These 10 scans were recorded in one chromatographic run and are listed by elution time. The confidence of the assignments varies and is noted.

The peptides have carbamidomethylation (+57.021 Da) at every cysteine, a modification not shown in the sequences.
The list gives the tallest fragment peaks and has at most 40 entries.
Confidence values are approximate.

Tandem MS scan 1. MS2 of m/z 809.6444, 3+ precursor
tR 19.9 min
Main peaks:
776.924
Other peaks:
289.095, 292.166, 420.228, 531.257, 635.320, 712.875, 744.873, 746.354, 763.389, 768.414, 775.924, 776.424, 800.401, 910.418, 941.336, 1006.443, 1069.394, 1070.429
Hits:
1) YKCDDGSDQCQCM[Oxidation]QSQCIK (prob. 90%)
Bond coverage: 7 of 18
Measured neutral mass: 2425.911 Da
Peak assignments: b2 (292.166); y3 (420.228); y4-NH3 (531.257); y5 (635.320); y6-NH3 (746.354); y6 (763.389); y7 (910.418); b8 (941.336); y8-CH4SO (1006.443); b9 (1069.394)

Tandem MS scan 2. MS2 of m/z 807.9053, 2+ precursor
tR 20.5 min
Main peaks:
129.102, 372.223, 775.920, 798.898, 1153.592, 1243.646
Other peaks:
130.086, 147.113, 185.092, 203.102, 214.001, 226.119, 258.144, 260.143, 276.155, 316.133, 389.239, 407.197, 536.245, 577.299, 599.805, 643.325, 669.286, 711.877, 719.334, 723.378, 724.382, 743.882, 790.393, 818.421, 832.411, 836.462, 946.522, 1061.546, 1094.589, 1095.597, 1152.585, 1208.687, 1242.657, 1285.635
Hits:
1) ESISHDKATQELEK (prob. 99%)
Bond coverage: 8 of 13
Measured neutral mass: 1613.796 Da
Peak assignments: y1-H2O (129.102); y1-NH3 (130.086); y1 (147.113); y2-H2O (258.144); y2 (276.155); y3 (389.239); b5-H2O (536.245); y10²⁺ (599.805); y11²⁺ (643.325); b6 (669.286); prec-H2O²⁺ (798.898); y7 (818.421); y8 (946.522); y9 (1061.546); y11 (1285.635)

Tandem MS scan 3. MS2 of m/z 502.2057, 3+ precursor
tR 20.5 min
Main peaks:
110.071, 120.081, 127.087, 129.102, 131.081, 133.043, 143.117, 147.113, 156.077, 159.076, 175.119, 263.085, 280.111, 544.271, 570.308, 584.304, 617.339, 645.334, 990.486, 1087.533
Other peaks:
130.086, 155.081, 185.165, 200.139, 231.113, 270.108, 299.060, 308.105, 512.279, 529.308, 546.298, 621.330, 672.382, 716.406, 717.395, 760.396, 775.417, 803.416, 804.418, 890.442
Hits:
1) CFQFGSSSHSSHH (prob. 60%)
2) none of these (prob. 40%)
Measured neutral mass: 1503.595 Da
Peak assignments: Imm-H (110.071); Imm-F (120.081); a1 (133.043); y1 (156.077); a2 (280.111); b2 (308.105)
Likely also present: SAGSIPGESSTPERK (3+, m/z 501.59): y1 (147.113); b2 (159.076); y4 (529.308); y7 (804.418); y9 (990.486); y10 (1087.533)

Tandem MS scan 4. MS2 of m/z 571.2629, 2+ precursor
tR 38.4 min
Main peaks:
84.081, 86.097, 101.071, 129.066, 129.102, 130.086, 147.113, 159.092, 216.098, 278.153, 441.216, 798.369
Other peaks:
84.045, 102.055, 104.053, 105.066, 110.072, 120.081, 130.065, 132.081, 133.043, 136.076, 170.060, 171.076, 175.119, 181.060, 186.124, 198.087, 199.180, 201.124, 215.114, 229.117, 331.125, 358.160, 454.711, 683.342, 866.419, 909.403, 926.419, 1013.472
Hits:
1) GASQDLEYMK (prob. 99%)
Bond coverage: 7 of 9
Measured neutral mass: 1140.511 Da
Peak assignments: Imm-E-H2O (84.045); Imm-K-NH3 (84.081); Imm-L/I (86.097); a2 (101.071); Imm-E (102.055); Imm-M (104.053); b2 (129.066); y1-H2O (129.102); y1-NH3 (130.086); Imm-Y (136.076); y1 (147.113); b3-H2O (198.087); int(DL-CO) (201.124); b3 (216.098); int(DL) (229.117); y2 (278.153); int(SQD) (331.125); int(DLE) (358.160); y3 (441.216); y7-H2O²⁺ (454.711); y5 (683.342); y6 (798.369); y7-NH3 (909.403)

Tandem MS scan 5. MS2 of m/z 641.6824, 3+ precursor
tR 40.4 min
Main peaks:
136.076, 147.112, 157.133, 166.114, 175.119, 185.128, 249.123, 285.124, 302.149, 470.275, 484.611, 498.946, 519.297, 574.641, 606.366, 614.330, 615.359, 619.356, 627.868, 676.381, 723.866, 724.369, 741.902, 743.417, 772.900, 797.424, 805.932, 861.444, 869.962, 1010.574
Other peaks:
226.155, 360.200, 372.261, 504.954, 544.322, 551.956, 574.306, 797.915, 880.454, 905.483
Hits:
1) LAQQMANRPAVQAALGQR (prob. 99%)
Bond coverage: 11 of 17
Measured neutral mass: 1922.025 Da
Peak assignments: a2 (157.133); y1 (175.119); b2 (185.128); y3 (360.200); y5 (544.322); y6 (615.359); y13²⁺ (676.381); y14²⁺ (741.902); y7 (743.417); y15-NH3²⁺ (797.424); y15²⁺ (805.932); y16-NH3²⁺ (861.444); y16²⁺ (869.962); y17²⁺ (905.483); y10 (1010.574)

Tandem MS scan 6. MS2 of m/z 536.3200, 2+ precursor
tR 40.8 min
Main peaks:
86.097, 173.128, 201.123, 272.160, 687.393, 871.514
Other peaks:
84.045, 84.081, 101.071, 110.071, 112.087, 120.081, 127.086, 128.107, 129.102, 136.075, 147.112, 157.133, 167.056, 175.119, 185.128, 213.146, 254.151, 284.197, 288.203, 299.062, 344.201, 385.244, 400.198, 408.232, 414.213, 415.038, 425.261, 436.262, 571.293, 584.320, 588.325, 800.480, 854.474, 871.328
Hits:
1) TVAIVYHIR (prob. 99%)
Bond coverage: 7 of 8
Measured neutral mass: 1070.625 Da
Peak assignments: Imm-L/I (86.097); Imm-H (110.071); Imm-R-NH3 (112.087); Imm-Y (136.075); int(AI-CO) (157.133); a2 (173.128); y1 (175.119); int(AI) (185.128); b2 (201.123); b3-H2O (254.151); b3 (272.160); int(VAI) (284.197); y2 (288.203); y5²⁺ (344.201); b4 (385.244); int(VYH) (400.198); y3-NH3 (408.232); int(YHI) (414.213); y3 (425.261); y7²⁺ (436.262); y4-NH3 (571.293); y4 (588.325); y5 (687.393); y6 (800.480); y7 (871.514)

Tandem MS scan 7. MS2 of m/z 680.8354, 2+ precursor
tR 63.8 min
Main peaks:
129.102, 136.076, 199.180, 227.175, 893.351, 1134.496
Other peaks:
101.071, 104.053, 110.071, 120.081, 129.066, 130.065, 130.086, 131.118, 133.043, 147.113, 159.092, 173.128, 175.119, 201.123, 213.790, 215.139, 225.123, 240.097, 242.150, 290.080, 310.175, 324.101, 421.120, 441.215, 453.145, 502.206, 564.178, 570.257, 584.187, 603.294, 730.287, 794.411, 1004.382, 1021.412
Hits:
1) LLLQYCEMYK (prob. 99%)
Bond coverage: 8 of 9
Measured neutral mass: 1359.656 Da
Peak assignments: Imm-Q (101.071); Imm-M (104.053); y1-H2O (129.102); y1-NH3 (130.086); Imm-C(cam) (133.043); Imm-Y (136.076); y1 (147.113); a2 (199.180); b2 (227.175); int(LQ) (242.150); int(CE) (290.080); y2 (310.175); int(YC) (324.101); int(CEM) (421.120); y3 (441.215); int(YCE) (453.145); y7-H2O²⁺ (502.206); y4 (570.257); int(YCEM) (584.187); y5 (730.287); y6 (893.351); y7-NH3 (1004.382); y7 (1021.412); y8 (1134.496)

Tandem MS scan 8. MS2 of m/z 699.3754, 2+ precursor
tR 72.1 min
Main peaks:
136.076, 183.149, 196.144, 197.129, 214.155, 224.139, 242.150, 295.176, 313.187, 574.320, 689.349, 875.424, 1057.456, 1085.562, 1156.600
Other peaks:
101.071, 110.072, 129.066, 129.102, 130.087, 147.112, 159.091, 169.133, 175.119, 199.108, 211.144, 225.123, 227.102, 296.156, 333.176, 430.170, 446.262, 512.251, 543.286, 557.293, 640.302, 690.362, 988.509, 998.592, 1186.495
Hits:
1) QIAPIWDQLGEK (prob. 99%)
Bond coverage: 9 of 11
Measured neutral mass: 1396.736 Da
Peak assignments: a1 (101.071); y1-H2O (129.102); y1-NH3 (130.087); y1 (147.112); Imm-W (159.091); int(PI-CO) (183.149); int(PI) (211.144); a2 (214.155); b2-H2O (224.139); b2-NH3 (225.123); b2 (242.150); b3-H2O (295.176); b3 (313.187); y3 (333.176); int(WDQ) (430.170); y4 (446.262); int(PIWD) (512.251); y9²⁺ (543.286); y5-NH3 (557.293); y5 (574.320); y6 (689.349); prec-H2O²⁺ (690.362); y7 (875.424); y8 (988.509); y9 (1085.562); y10 (1156.600)

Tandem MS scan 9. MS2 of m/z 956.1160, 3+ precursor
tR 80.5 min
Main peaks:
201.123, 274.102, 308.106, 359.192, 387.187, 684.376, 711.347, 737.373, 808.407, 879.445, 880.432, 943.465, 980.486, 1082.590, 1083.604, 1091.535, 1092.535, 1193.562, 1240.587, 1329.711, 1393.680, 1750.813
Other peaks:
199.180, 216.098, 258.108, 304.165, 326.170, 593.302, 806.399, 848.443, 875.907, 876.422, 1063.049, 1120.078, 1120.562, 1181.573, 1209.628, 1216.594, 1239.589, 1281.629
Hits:
1) TGDLIVDSEWPEMSLSYHGDWTSLK (prob. 90%)
Bond coverage: 7 of 24
Measured neutral mass: 2865.326 Da
Peak assignments: b3 (274.102); a4 (359.192); b4 (387.187); y7 (806.399); y15²⁺ (875.907); y8 (943.465); y10 (1193.562); y21²⁺ (1240.587); y12 (1393.680); y15 (1750.813)

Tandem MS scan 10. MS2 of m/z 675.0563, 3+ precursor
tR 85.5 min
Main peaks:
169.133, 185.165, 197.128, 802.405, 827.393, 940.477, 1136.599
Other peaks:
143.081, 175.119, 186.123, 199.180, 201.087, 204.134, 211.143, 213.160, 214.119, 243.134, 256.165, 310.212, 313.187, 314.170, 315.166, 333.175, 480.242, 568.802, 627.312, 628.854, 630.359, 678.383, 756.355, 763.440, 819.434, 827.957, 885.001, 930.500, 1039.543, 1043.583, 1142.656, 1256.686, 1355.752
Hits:
1) AALLEAVVNVIKGDNLLDR (prob. 99%)
Bond coverage: 12 of 18
Measured neutral mass: 2022.147 Da
Peak assignments: b2 (143.081); y1 (175.119); b3 (256.165); int(VVN) (313.187); int(LEA) (314.170); y11²⁺ (628.854); y5 (630.359); y12²⁺ (678.383); y14²⁺ (763.440); y7 (802.405); y15-NH3²⁺ (819.434); y15²⁺ (827.957); y8 (930.500); y9 (1043.583); y10 (1142.656); y11 (1256.686); y12 (1355.752)
Likely also present: LVPVLAEFFEGK (2+, m/z 674.88): y2 (204.134); b2 (213.160); b3 (310.212); y3 (333.175); y4 (480.242); y5 (627.312); y6 (756.355); y7 (827.393); y8 (940.477); y9 (1039.543); y10 (1136.599)

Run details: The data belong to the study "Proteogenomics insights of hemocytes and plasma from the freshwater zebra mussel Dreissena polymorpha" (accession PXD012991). Derived from Dreissena polymorpha. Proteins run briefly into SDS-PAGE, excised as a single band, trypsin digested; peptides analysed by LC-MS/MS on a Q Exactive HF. The digesting enzyme was trypsin.